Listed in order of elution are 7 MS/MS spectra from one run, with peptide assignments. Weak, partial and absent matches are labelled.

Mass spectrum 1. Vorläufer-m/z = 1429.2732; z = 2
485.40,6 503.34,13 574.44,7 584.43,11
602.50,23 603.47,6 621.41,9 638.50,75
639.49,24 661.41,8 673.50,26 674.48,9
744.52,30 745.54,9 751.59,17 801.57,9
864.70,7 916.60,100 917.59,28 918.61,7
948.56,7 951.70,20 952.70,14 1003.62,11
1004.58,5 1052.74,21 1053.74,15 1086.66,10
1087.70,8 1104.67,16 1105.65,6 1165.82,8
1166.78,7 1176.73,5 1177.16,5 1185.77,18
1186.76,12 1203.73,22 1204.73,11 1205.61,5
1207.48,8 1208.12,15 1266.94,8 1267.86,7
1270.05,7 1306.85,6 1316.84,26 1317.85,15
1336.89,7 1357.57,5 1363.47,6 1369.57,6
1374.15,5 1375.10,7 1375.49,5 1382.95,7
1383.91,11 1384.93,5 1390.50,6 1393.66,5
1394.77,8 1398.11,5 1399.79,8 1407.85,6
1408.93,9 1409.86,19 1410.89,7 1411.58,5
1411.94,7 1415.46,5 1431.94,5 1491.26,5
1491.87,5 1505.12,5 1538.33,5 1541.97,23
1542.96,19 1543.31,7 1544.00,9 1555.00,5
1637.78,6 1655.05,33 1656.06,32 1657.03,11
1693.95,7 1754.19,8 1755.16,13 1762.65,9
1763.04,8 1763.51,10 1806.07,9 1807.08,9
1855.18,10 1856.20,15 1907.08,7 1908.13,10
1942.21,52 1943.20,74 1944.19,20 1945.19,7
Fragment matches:
m/z 638.50: y6
m/z 751.59: y7 +L
m/z 864.70: y8 +L
m/z 951.70: y9 +S
m/z 1052.74: y10 +T
m/z 1165.82: y11 +L
m/z 1266.94: y12 +T
m/z 1541.97: y14 +N[Deamidated]C[Carbamidomethyl]
m/z 1655.05: y15 +L
m/z 1754.19: y16 +V
m/z 1855.18: y17 +T
m/z 1942.21: y18 +S
m/z 503.34: b3 +[TMT6plex]-SVS
m/z 602.50: b4 +V
m/z 673.50: b5 +A
m/z 744.52: b6 +A
m/z 801.57: b7 +G
m/z 916.60: b8 +D
m/z 1003.62: b9 +S
m/z 1104.67: b10 +T
m/z 1203.73: b11 +V
m/z 1316.84: b12 +L
m/z 1431.94: b13 +N[Deamidated]
m/z 1806.07: b16 +C[Carbamidomethyl]TL
m/z 1907.08: b17 +T
m/z 621.41: y6-NH3
m/z 1408.93: y13-H2O
m/z 1409.86: y13-NH3
m/z 485.40: b3-H2O
m/z 584.43: b4-H2O
m/z 1086.66: b10-H2O
m/z 1185.77: b11-H2O
m/z 574.44: a4
m/z 603.47: b4 13C
m/z 639.49: y6 13C
m/z 674.48: b5 13C
m/z 745.54: b6 13C
m/z 917.59: b8 13C
m/z 952.70: y9 13C
m/z 1004.58: b9 13C
m/z 1053.74: y10 13C
m/z 1087.70: b10-H2O 13C
m/z 1105.65: b10 13C
m/z 1166.78: y11 13C
m/z 1186.76: b11-H2O 13C
m/z 1204.73: b11 13C
m/z 1267.86: y12 13C
m/z 1317.85: b12 13C
m/z 1410.89: y13-NH3 13C
m/z 1542.96: y14 13C
m/z 1656.06: y15 13C
m/z 1807.08: b16 13C
m/z 1943.20: y18 13C
Peptide matches:
- [TMT6plex]-SVSVAAGDSTVLN[Deamidated]C[Carbamidomethyl]TLTSLLPVGPIR, probability 0.95
Error: -5.3 ppm; Intensity explained: 74%; Precursor neutral mass: 2856.532 Da; Residues whose order the peaks leave open: S1-S3, P21-R26

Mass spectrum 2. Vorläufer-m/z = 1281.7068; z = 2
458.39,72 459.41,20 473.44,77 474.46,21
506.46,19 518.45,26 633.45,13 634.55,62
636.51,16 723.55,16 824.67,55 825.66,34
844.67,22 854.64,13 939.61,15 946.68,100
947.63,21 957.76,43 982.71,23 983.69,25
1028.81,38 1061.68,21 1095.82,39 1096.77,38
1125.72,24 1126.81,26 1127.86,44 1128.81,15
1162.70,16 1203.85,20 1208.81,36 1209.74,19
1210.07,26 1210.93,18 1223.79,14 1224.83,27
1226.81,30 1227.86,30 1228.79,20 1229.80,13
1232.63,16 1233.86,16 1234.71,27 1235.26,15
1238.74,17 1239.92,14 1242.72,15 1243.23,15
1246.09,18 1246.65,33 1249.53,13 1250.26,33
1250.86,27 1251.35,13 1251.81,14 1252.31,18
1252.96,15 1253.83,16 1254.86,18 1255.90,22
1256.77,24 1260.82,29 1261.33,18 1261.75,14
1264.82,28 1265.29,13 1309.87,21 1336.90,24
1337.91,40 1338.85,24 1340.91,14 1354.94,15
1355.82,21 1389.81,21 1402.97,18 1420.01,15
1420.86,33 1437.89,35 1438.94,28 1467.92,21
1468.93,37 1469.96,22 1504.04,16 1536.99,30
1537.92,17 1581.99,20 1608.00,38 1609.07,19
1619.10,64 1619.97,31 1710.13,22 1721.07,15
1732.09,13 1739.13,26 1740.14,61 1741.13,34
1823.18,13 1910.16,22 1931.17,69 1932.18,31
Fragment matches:
m/z 473.44: y2 +PK[TMT6plex]
m/z 824.67: y5 +TSY
m/z 939.61: y6 +N[Deamidated]
m/z 1125.72: y7 +W
m/z 1226.81: y8 +T
m/z 1467.92: y10 +LQ
m/z 458.39: b2 +[TMT6plex]-LD
m/z 854.64: b6
m/z 982.71: b7 +Q
m/z 1095.82: b8 +I
m/z 1208.81: b9 +L
m/z 1336.90: b10 +Q
m/z 1437.89: b11 +T
m/z 1739.13: b13 +WN[Deamidated]
m/z 1420.01: b11-H2O
m/z 1721.07: b13-H2O
m/z 1910.16: b15-NH3
m/z 636.51: y3 or b4-H2O
m/z 723.55: y4 or b5-H2O
m/z 459.41: b2 13C
m/z 474.46: y2 13C
m/z 825.66: y5 13C
m/z 1209.74: b9 13C
m/z 1438.94: b11 13C
Peptide matches:
- [TMT6plex]-LDPVSLQILQTWN[Deamidated]TSYPK[TMT6plex], probability 0.98
Error: -6.1 ppm; Intensity explained: 26%; Precursor neutral mass: 2561.399 Da; Residues whose order the peaks leave open: L1-D2, P3-L6, T14-Y16, P17-K18

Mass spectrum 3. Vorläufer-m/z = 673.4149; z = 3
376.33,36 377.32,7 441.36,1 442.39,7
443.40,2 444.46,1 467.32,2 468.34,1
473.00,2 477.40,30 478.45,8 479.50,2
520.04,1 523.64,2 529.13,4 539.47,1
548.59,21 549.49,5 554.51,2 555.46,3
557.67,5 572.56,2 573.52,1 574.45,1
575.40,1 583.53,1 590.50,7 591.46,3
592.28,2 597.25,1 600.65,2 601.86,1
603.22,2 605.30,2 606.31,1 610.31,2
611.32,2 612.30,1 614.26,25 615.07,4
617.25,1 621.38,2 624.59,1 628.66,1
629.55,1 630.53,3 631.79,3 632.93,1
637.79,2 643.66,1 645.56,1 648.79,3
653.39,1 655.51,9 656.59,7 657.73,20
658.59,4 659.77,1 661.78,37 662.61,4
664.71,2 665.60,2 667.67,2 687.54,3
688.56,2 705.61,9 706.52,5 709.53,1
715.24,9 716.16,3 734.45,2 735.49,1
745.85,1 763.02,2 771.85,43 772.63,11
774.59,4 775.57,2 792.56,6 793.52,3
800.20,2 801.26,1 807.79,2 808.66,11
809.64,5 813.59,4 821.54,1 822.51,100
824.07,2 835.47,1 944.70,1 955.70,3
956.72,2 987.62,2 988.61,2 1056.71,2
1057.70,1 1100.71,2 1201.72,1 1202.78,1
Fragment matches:
m/z 376.33: y1 +K[TMT6plex]
m/z 477.40: y2 +T
m/z 590.50: y3 +L
m/z 705.61: y4 +N[Deamidated]
m/z 792.56: y5 +S
m/z 655.51: y10 2+
m/z 442.39: b2 +[TMT6plex]-LV
m/z 808.66: b6
m/z 955.70: b7 +F
m/z 529.13: b8 2+ +T
m/z 557.67: b9 2+ +G
m/z 614.26: b10 2+ +L
m/z 657.73: b11 2+ +S
m/z 715.24: b12 2+ +N[Deamidated]
m/z 771.85: b13 2+ +L
m/z 572.56: y3-H2O
m/z 687.54: y4-H2O
m/z 774.59: y5-H2O
m/z 548.59: b9-H2O 2+
m/z 377.32: y1 13C
m/z 443.40: b2 13C
m/z 591.46: y3 13C
m/z 688.56: y4-H2O 13C
m/z 706.52: y4 13C
m/z 775.57: y5-H2O 13C
m/z 793.52: y5 13C
m/z 809.64: b6 13C
m/z 956.72: b7 13C
Peptide matches:
- [TMT6plex]-LVPLGVFTGLSN[Deamidated]LTK[TMT6plex], probability 0.98
Error: -0.0 ppm; Intensity explained: 50%; Precursor neutral mass: 2017.223 Da; Residues whose order the peaks leave open: L1-V2, P3-G5

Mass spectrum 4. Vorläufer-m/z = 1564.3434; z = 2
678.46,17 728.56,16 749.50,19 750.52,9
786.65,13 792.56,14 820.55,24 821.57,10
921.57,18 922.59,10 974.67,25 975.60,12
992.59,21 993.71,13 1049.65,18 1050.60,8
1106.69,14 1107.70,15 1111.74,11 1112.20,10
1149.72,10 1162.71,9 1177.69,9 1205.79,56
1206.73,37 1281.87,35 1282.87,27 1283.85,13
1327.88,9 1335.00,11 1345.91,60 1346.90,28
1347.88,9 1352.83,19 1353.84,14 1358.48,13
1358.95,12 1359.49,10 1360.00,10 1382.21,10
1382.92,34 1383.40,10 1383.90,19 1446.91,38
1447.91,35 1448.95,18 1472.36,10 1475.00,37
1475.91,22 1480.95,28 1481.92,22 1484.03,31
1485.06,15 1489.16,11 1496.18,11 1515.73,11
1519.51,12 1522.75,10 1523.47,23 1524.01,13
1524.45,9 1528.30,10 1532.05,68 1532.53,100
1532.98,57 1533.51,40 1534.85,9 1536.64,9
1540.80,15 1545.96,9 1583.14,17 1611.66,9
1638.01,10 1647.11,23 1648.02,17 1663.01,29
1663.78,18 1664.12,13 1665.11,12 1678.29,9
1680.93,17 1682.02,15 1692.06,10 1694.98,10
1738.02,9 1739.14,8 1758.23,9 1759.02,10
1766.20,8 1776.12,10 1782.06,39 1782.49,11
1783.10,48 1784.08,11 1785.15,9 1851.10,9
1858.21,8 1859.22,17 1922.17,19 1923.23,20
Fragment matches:
m/z 792.56: y5
m/z 1149.72: y8 +EID
m/z 1345.91: y10 +PV
m/z 1446.91: y11 +T
m/z 1647.11: y13 +SI
m/z 1922.17: y15 +FQ
m/z 678.46: b3 +[TMT6plex]-YVW
m/z 749.50: b4 +A
m/z 820.55: b5 +A
m/z 921.57: b6 +T
m/z 992.59: b7 +A
m/z 1049.65: b8 +G
m/z 1106.69: b9 +G
m/z 1205.79: b10 +V
m/z 1352.83: b11 +F
m/z 1480.95: b12 +Q
m/z 1680.93: b14 +SI
m/z 1782.06: b15 +T
m/z 1327.88: y10-H2O
m/z 974.67: b7-H2O
m/z 1663.01: b14-H2O
m/z 1177.69: a10
m/z 750.52: b4 13C
m/z 821.57: b5 13C
m/z 922.59: b6 13C
m/z 975.60: b7-H2O 13C
m/z 993.71: b7 13C
m/z 1050.60: b8 13C
m/z 1206.73: b10 13C
m/z 1346.90: y10 13C
m/z 1353.84: b11 13C
m/z 1447.91: y11 13C
m/z 1481.92: b12 13C
m/z 1648.02: y13 13C
m/z 1682.02: b14 13C
m/z 1923.23: y15 13C
Peptide matches:
- [TMT6plex]-YVWAATAGGVFQSITPVEIDM[Oxidation]IVGK[TMT6plex] at M+1, probability 0.80
- [TMT6plex]-YVWAATAGGVFQ[Deamidated]SITPVEIDM[Oxidation]IVGK[TMT6plex], probability 0.15
The extra dalton could be deamidation or an isotope peak.
Precursor neutral mass: 3126.672 Da (M+1 peak)

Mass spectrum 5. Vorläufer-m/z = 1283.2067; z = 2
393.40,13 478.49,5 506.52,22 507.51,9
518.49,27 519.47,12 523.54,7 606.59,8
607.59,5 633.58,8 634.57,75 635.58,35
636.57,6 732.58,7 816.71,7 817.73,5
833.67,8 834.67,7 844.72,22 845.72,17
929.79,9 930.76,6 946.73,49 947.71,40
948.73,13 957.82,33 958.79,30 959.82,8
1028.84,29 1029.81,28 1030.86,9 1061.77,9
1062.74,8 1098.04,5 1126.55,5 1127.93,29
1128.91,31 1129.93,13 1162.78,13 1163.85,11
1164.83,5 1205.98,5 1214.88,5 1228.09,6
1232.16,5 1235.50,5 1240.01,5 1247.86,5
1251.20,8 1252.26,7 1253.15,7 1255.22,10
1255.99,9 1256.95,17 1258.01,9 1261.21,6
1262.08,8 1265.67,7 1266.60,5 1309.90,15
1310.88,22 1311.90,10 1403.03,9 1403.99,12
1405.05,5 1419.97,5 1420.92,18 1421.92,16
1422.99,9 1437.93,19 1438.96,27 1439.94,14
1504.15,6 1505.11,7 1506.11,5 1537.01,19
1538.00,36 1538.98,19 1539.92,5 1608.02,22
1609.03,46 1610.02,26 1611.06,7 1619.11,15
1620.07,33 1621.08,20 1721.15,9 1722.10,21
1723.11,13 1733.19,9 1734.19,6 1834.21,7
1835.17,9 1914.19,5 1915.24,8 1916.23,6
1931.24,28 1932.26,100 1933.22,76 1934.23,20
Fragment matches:
m/z 518.49: y4
m/z 633.58: y5 +D
m/z 732.58: y6 +V
m/z 833.67: y7 +T
m/z 946.73: y8 +L
m/z 1061.77: y9 +N[Deamidated]
m/z 1162.78: y10 +T
m/z 1309.90: y11 +F
m/z 1438.96: y12 +Q[Deamidated]
m/z 1538.00: y13 +V
m/z 1609.03: y14 +A
m/z 1722.10: y15 +L
m/z 1835.17: y16 +L
m/z 1932.26: y17 +P
m/z 393.40: b1 +[TMT6plex]-Y
m/z 506.52: b2 +L
m/z 634.57: b3 +Q
m/z 844.72: b5 +PL
m/z 957.82: b6 +L
m/z 1028.84: b7 +A
m/z 1127.93: b8 +V
m/z 1256.95: b9 +Q[Deamidated]
m/z 1403.99: b10 +F
m/z 1505.11: b11 +T
m/z 1620.07: b12 +N[Deamidated]
m/z 1733.19: b13 +L
m/z 1834.21: b14 +T
m/z 1420.92: y12-H2O
m/z 1914.19: y17-H2O
m/z 1240.01: b9-NH3
m/z 478.49: a2
m/z 606.59: a3
m/z 816.71: a5
m/z 929.79: a6
m/z 1915.24: b15-H2O or y17-NH3
m/z 507.51: b2 13C
m/z 519.47: y4 13C
m/z 635.58: b3 13C
m/z 1163.85: y10 13C
m/z 1258.01: b9 13C
m/z 1405.05: b10 13C
m/z 1421.92: y12-H2O 13C
m/z 1439.94: y12 13C
m/z 1506.11: b11 13C
m/z 1538.98: y13 13C
m/z 1610.02: y14 13C
m/z 1621.08: b12 13C
m/z 1723.11: y15 13C
m/z 1734.19: b13 13C
Peptide matches:
- [TMT6plex]-YLQPLLAVQ[Deamidated]FTN[Deamidated]LTVDTEIR, probability 0.70
- [TMT6plex]-YLQPLLAVQFTN[Deamidated]LTVDTEIR at M+1, probability 0.15
- [TMT6plex]-YLQ[Deamidated]PLLAVQFTN[Deamidated]LTVDTEIR, probability 0.05
Precursor neutral mass: 2564.399 Da

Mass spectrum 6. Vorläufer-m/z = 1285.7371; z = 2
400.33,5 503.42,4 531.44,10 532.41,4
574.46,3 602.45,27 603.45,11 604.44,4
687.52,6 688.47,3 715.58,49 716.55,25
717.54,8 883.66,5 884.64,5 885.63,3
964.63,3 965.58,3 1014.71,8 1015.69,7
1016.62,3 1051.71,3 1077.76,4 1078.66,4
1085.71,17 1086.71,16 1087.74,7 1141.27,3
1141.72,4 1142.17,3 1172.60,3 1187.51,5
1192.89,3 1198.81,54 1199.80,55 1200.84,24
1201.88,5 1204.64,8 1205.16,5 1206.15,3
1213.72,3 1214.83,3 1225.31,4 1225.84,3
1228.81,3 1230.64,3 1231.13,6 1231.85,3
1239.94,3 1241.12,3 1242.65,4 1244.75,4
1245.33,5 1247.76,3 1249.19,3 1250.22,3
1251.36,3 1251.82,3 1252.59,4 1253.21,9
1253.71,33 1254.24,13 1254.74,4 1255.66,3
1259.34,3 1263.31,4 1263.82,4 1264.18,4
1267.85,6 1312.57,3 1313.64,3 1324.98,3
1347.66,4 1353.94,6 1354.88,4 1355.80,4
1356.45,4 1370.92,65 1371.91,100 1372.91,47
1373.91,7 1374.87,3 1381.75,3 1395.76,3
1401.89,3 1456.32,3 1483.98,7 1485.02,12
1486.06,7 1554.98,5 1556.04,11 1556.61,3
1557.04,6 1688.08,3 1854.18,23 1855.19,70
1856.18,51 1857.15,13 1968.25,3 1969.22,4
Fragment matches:
m/z 964.63: y6
m/z 1077.76: y7 +I
m/z 1370.92: y10 +PPV
m/z 1483.98: y11 +I
m/z 1554.98: y12 +A
m/z 1854.18: y15 +PAM
m/z 400.33: b2 +[TMT6plex]-IG
m/z 531.44: b3 +M
m/z 602.45: b4 +A
m/z 715.58: b5 +I
m/z 883.66: b7 +PA
m/z 1014.71: b8 +M
m/z 1085.71: b9 +A
m/z 1198.81: b10 +I
m/z 1353.94: y10-NH3
m/z 503.42: a3
m/z 574.46: a4
m/z 687.52: a5
m/z 1267.85: a11
m/z 532.41: b3 13C
m/z 603.45: b4 13C
m/z 716.55: b5 13C
m/z 1078.66: y7 13C
m/z 1354.88: y10-NH3 13C
Peptide matches:
- [TMT6plex]-IGMAIPAMAIPPVIMNTLEK[TMT6plex] at M+2, probability 0.85
- [TMT6plex]-IGMAIPAMAIPPVIMN[Deamidated]TLEK[TMT6plex] at M+1, probability 0.15
The extra dalton could be deamidation or an isotope peak.
Intensity explained: 34%; Precursor neutral mass: 2569.460 Da (M+2 peak); Residues whose order the peaks leave open: I1-G2, P6-A7, P11-V13, M15-K20

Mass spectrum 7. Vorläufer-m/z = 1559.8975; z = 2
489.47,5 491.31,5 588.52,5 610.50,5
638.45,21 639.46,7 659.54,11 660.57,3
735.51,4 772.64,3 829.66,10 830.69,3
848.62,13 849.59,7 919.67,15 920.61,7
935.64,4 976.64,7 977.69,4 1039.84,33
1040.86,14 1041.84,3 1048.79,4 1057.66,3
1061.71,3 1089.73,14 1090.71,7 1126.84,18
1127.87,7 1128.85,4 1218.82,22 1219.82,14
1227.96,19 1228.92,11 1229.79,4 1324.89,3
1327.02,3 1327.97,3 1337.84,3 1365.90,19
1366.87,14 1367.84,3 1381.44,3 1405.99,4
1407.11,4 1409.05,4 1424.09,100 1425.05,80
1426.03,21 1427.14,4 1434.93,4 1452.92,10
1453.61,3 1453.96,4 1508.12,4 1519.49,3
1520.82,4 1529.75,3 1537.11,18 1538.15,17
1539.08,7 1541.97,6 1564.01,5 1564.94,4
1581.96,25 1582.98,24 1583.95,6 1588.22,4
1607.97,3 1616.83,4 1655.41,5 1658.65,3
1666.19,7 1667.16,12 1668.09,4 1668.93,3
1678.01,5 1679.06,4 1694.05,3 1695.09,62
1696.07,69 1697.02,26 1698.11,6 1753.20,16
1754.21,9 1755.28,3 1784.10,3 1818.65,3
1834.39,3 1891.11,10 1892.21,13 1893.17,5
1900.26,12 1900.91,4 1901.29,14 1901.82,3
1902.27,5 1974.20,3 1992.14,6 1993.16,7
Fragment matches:
m/z 489.47: y2 +IK[TMT6plex]
m/z 588.52: y3 +V
m/z 659.54: y4 +A
m/z 772.64: y5 +I
m/z 829.66: y6 +G
m/z 1039.84: y8 +PL
m/z 1126.84: y9 +S
m/z 1227.96: y10 +T
m/z 1327.02: y11 +V
m/z 1424.09: y12 +P
m/z 1537.11: y13 +L
m/z 1666.19: y14 +E
m/z 1753.20: y15 +S
m/z 1900.26: y16 +F
m/z 491.31: b2 +[TMT6plex]-NF
m/z 638.45: b3 +F
m/z 735.51: b4 +P
m/z 848.62: b5 +I
m/z 919.67: b6 +A
m/z 976.64: b7 +G
m/z 1089.73: b8 +L
m/z 1218.82: b9 +E
m/z 1365.90: b10 +F
m/z 1452.92: b11 +S
m/z 1581.96: b12 +E
m/z 1695.09: b13 +L
m/z 1891.11: b15 +PV
m/z 1992.14: b16 +T
m/z 1405.99: y12-H2O
m/z 1434.93: b11-H2O
m/z 1564.01: b12-H2O
m/z 1678.01: b13-NH3
m/z 1974.20: b16-H2O
m/z 610.50: a3
m/z 1061.71: a8
m/z 1337.84: a10
m/z 639.46: b3 13C
m/z 660.57: y4 13C
m/z 849.59: b5 13C
m/z 920.61: b6 13C
m/z 977.69: b7 13C
m/z 1040.86: y8 13C
m/z 1090.71: b8 13C
m/z 1127.87: y9 13C
m/z 1219.82: b9 13C
m/z 1228.92: y10 13C
m/z 1366.87: b10 13C
m/z 1425.05: y12 13C
m/z 1538.15: y13 13C
m/z 1582.98: b12 13C
m/z 1679.06: b13-NH3 13C
m/z 1696.07: b13 13C
m/z 1754.21: y15 13C
m/z 1892.21: b15 13C
m/z 1993.16: b16 13C
Peptide matches:
- [TMT6plex]-NFFPIAGLEFSELPVTSPLGIAVIK[TMT6plex] at M+1, probability 0.99
Intensity explained: 79%; Precursor neutral mass: 3117.780 Da (M+1 peak); Residues whose order the peaks leave open: N1-F2, P18-L19, I24-K25

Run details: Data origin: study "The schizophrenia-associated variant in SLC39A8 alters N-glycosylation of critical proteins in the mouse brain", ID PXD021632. Sample: Mus musculus. The study asks whether the schizophrenia-associated A391T variant of the manganese transporter SLC39A8 changes protein N-glycosylation in the brain, using homozygous knock-in mice compared with wild type. Cortex N-glycopeptides from several mice were enriched, TMT-labelled, pooled and fractionated by high-pH reversed phase. These runs are fractions of one multiplexed pool. Cortex lysed in SDS, S-trap tryptic digestion, N-glycopeptide enrichment by HILIC and multi-lectin (ConA, WGA, RCA120), PNGase F deglycosylation, TMT 10-plex labelling, high-pH fractionation into 15 fractions, Orbitrap Fusion Lumos LC-MS/MS. The sample: material: cerebral cortex; time: adult; extract: N-glycopeptides (HILIC and multi-lectin enrichment, PNGase F deglycosylated); fraction: 15. The protein sample was treated with trypsin for digestion. Spectra were recorded on Orbitrap Fusion Lumos using CID fragmentation. MS2 resolution: low (0.5 m/z tolerance).